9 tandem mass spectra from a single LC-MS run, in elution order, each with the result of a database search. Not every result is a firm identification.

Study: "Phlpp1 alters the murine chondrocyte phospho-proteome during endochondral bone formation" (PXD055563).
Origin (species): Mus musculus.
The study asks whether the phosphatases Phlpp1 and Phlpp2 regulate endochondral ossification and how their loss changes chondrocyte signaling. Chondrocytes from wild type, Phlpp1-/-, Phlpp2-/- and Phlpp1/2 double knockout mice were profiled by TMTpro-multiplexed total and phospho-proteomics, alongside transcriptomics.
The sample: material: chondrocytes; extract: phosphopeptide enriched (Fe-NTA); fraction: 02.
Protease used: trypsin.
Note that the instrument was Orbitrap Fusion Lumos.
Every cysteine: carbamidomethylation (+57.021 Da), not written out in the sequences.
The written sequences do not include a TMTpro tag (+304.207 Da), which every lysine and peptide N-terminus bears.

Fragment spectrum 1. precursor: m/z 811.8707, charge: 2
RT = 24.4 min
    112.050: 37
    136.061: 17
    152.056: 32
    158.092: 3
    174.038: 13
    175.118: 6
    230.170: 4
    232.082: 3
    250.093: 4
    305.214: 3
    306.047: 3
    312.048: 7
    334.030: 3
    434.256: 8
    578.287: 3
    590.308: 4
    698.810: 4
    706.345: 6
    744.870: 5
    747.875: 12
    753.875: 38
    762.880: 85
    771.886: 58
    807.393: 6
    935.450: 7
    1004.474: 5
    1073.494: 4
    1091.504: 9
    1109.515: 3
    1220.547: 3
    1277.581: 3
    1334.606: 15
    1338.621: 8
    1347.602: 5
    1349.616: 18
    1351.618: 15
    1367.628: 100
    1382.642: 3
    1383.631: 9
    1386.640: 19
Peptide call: ESS(+79.97)QTGASATSGR - moderate, 75% / ES(+79.97)SQTGASATSGR - very weak, 20%
Localization is not certain.
Labelled peaks (first sequence):
| m/z | ion |
|---|---|
| 158.092 | y1-17 |
| 175.118 | y1 |
| 305.214 | whole tag |
| 434.256 | b1 |
| 578.287 | y6 |
| 590.308 | b3-98 |
| 706.345 | y8 |
| 762.880 | prec-98^2 |
| 807.393 | y9 |
| 935.450 | y10 |
| 1004.474 | y11-98 |
| 1091.504 | y12-98 |

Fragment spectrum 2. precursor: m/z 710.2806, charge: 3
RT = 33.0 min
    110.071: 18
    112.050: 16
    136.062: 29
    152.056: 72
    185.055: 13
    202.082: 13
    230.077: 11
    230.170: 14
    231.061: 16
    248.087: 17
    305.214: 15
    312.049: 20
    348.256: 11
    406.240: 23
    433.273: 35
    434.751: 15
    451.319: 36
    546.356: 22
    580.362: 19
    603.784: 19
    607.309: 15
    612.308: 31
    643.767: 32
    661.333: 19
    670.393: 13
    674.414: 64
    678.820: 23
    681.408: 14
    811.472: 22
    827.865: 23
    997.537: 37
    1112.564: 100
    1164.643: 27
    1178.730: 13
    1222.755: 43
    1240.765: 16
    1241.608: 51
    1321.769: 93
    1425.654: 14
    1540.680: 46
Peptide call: QLQHGEDEDS(+79.97)DNEDN - very strong, 99%
Labelled peaks:
| m/z | ion |
|---|---|
| 110.071 | immonium H |
| 230.077 | y2-18 |
| 231.061 | y2-17 |
| 248.087 | y2 |
| 305.214 | whole tag |
| 406.240 | b4^2 |
| 433.273 | b1 |
| 434.751 | b5^2 |
| 546.356 | b2 |
| 612.308 | b8-18^2 |
| 674.414 | b3 |
| 678.820 | b9^2 |
| 811.472 | b4 |
| 827.865 | b12-98^2 |
| 997.537 | b6 |
| 1112.564 | b7 |
| 1241.608 | b8 |
| 1425.654 | b10-98 |
| 1540.680 | b11-98 |

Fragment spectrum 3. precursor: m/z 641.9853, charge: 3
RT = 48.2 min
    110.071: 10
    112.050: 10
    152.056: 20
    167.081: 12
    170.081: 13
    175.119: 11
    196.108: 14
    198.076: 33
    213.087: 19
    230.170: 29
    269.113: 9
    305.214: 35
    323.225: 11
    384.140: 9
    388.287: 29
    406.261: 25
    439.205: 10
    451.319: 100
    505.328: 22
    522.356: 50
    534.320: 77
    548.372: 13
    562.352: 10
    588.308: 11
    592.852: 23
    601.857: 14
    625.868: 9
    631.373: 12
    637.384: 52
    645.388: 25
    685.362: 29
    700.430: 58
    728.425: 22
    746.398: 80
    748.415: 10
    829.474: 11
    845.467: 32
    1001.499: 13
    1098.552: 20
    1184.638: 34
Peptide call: TVGS(+79.97)PPSGATPPQSTR - very strong, 99%
Labelled peaks:
| m/z | ion |
|---|---|
| 175.119 | y1 |
| 305.214 | whole tag |
| 406.261 | b1 |
| 505.328 | b2 |
| 562.352 | b3 |
| 588.308 | y5 |
| 631.373 | b4-98 |
| 685.362 | y6 |
| 728.425 | b5-98 |
| 1001.499 | y10 |
| 1098.552 | y11 |

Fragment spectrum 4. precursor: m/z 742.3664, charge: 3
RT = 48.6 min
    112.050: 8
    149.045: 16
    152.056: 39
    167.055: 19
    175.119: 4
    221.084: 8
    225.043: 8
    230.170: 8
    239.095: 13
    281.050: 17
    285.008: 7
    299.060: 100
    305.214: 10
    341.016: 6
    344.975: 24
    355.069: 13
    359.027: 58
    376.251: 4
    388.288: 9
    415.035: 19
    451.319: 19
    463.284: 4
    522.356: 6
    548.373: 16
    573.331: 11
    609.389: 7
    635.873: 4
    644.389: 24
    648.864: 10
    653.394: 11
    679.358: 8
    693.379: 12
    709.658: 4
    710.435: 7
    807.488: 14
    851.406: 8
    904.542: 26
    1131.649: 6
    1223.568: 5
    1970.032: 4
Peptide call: SATDGN(+0.98)T(+79.97)STTPPTSAK - strong, 90%
Labelled peaks:
| m/z | ion |
|---|---|
| 305.214 | whole tag |
| 451.319 | y1 |
| 463.284 | b2 |
| 522.356 | y2 |
| 609.389 | y3 |
| 679.358 | b4 |
| 710.435 | y4 |
| 807.488 | y5 |
| 851.406 | b6 |
| 904.542 | y6 |
| 1223.568 | b10-98 |

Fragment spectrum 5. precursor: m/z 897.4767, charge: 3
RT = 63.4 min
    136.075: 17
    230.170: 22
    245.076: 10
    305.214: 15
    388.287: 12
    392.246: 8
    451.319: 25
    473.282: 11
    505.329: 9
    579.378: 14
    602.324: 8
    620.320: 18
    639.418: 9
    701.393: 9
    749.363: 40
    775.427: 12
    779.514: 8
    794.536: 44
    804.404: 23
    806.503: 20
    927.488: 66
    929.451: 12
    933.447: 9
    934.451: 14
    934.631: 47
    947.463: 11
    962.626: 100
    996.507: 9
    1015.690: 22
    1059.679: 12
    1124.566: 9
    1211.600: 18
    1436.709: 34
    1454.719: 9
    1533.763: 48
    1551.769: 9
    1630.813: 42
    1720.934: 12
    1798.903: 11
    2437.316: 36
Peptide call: GKPAPPPQSQS(+79.97)PEVEQLGR - very strong, 98%
Labelled peaks:
| m/z | ion |
|---|---|
| 305.214 | whole tag |
| 473.282 | y4 |
| 602.324 | y5 |
| 701.393 | y6 |
| 794.536 | b2 |
| 927.488 | y8 |
| 934.631 | a4 |
| 962.626 | b4 |
| 996.507 | y9-98 |
| 1059.679 | b5 |
| 1124.566 | y10-98 |
| 1211.600 | y11-98 |
| 1436.709 | y13-98 |
| 1533.763 | y14-98 |
| 1630.813 | y15-98 |
| 1798.903 | y17-98 |

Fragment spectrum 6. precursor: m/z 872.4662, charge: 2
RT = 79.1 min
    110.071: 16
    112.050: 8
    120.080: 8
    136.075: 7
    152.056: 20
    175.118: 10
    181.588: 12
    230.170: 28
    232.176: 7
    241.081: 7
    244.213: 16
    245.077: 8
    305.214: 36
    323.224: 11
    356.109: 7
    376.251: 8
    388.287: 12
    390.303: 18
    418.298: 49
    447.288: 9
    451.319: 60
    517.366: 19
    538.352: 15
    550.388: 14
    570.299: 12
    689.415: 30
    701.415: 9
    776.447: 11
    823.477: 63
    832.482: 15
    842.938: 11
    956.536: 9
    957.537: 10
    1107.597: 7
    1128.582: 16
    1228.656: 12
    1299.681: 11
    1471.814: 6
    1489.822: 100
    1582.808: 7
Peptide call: LVGDSVS(+79.97)YSK at M+1 - strong, 95%
Labelled peaks:
| m/z | ion |
|---|---|
| 136.075 | immonium Y |
| 305.214 | whole tag |
| 390.303 | a1 |
| 418.298 | b1 |
| 451.319 | y1 |
| 517.366 | b2 |
| 538.352 | y2 |
| 689.415 | b4 |
| 701.415 | y3 |
| 776.447 | b5 |
| 956.536 | y6-98 |
| 957.537 | y6-98+i |
| 1107.597 | b8-98 |
| 1128.582 | y8-98 |

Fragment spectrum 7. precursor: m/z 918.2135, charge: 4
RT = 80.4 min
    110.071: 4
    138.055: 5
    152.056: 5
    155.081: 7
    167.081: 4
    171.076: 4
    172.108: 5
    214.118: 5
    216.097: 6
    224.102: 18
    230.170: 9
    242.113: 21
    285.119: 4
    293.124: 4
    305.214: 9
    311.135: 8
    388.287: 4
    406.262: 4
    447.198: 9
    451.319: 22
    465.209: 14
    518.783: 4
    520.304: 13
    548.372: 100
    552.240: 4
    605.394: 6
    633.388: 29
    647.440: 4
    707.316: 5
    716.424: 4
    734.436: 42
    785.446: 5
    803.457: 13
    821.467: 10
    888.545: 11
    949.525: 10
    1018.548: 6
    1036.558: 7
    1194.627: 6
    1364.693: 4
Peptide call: TNLTSQSSATSLPGSPGSPGSPGSPGS(+79.97)PGSVPK at M+1 - very weak, 20% / TNLTSQSSATSLPGS(+79.97)PGSPGSPGSPGSPGSVPK at M+1 - very weak, 15% / TNLTSQSSATSLPGSPGS(+79.97)PGSPGSPGSPGSVPK at M+1 - very weak, 15% / TNLTSQSSATSLPGSPGSPGS(+79.97)PGSPGSPGSVPK at M+1 - very weak, 15%
Localization is not certain.
Labelled peaks (first sequence):
| m/z | ion |
|---|---|
| 155.081 | int. PG |
| 216.097 | int. SQ |
| 224.102 | int. PGS-18 |
| 242.113 | int. PGS |
| 305.214 | whole tag |
| 406.262 | b1 |
| 451.319 | y1 |
| 520.304 | b2 |
| 548.372 | y2 |
| 605.394 | a3 |
| 633.388 | b3 |
| 647.440 | y3 |
| 716.424 | b4-18 |
| 734.436 | b4 |
| 803.457 | b5-18 |
| 821.467 | b5 |
| 888.545 | y6 |
| 949.525 | b6 |
| 1018.548 | b7-18 |
| 1036.558 | b7 |
| 1194.627 | b9 |
| 1364.693 | b11-18 |

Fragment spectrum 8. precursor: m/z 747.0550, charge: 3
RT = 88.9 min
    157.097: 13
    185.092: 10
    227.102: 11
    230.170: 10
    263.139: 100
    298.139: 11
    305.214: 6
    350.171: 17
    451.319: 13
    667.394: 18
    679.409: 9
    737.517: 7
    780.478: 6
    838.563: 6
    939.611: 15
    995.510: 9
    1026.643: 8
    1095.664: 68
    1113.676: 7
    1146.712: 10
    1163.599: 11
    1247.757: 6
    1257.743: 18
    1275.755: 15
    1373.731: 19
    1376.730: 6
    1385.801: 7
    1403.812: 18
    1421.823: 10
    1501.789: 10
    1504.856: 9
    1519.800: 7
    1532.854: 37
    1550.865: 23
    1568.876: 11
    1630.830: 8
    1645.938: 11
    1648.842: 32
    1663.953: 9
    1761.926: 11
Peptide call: KTTSS(+79.97)PTQELQSPF - moderate, 80% / KTTSSPT(+79.97)QELQSPF - very weak, 20%
Localization is not certain.
Labelled peaks (first sequence):
| m/z | ion |
|---|---|
| 157.097 | int. SP-28 |
| 185.092 | int. SP |
| 263.139 | y2 |
| 305.214 | whole tag |
| 350.171 | y3 |
| 737.517 | b1 |
| 838.563 | b2 |
| 939.611 | b3 |
| 1026.643 | b4 |
| 1095.664 | b5-98 |
| 1373.731 | b7-18 |
| 1421.823 | b8-98 |
| 1501.789 | b8-18 |
| 1519.800 | b8 |
| 1550.865 | b9-98 |
| 1630.830 | b9-18 |
| 1648.842 | b9 |
| 1663.953 | b10-98 |
| 1761.926 | b10 |

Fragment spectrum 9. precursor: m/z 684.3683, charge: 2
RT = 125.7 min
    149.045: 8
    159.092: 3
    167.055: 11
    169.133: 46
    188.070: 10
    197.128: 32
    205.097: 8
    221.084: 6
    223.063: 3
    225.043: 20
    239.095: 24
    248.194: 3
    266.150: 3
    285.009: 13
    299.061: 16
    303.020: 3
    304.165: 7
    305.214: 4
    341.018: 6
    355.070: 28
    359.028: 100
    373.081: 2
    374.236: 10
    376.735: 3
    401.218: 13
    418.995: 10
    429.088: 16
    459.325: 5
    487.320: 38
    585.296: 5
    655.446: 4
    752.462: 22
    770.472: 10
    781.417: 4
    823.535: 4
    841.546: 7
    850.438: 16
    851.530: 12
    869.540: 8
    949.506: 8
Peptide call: S(+79.97)LPVSVPVW - very strong, 99%
Labelled peaks:
| m/z | ion |
|---|---|
| 159.092 | immonium W |
| 205.097 | y1 |
| 304.165 | y2 |
| 305.214 | whole tag |
| 401.218 | y3 |
| 487.320 | b2-98 |
| 585.296 | b2 |
| 770.472 | b5-98 |
| 781.417 | b4 |
| 850.438 | b5-18 |
| 869.540 | b6-98 |
| 949.506 | b6-18 |